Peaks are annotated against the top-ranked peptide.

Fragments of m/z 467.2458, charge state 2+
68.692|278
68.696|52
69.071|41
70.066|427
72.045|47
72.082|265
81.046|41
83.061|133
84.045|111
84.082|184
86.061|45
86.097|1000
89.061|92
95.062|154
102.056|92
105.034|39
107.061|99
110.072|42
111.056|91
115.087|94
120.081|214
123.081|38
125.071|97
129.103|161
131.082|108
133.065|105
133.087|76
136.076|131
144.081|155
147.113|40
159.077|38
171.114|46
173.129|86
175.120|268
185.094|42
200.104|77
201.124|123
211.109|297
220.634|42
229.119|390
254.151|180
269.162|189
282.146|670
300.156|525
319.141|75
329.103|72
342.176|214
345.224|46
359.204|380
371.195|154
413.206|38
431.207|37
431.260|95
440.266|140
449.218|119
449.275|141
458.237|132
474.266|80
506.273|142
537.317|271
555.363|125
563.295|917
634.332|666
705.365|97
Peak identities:
m/z 175.120: y1 +R
m/z 359.204: y3 +PS
m/z 506.273: y4 +F
m/z 563.295: y5 +G
m/z 634.332: y6 +A
m/z 705.365: y7 +A
m/z 229.119: b2 +[Formyl]-IS
m/z 300.156: b3 +A
m/z 371.195: b4 +A
m/z 342.176: y3-17
m/z 211.109: b2-18
m/z 201.124: a2
m/z 458.237: prec-18(2+)
m/z 131.082: int. SA-28
m/z 159.077: int. SA
m/z 185.094: int. PS
m/z 200.104: int. AAG
m/z 70.066: P immonium
m/z 86.097: L/I immonium
m/z 120.081: F immonium
Candidates, best first:
1. [Formyl]-ISAAGFPSR [probable, 90%]
PTMs: formylation on the N-terminus
Chemical formula: C41H64N12O13
Calculated monoisotopic mass: 932.4716 Da
Precursor error: +5.8 ppm
Explained intensity: 55%
Neutral mass: 932.477 Da

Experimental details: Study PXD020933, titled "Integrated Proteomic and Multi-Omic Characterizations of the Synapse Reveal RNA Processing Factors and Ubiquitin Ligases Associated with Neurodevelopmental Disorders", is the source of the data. Species in the dataset: Homo sapiens and Mus musculus. Peptides were produced with trypsin as the protease. Instrument = Q Exactive; fragmentation = HCD.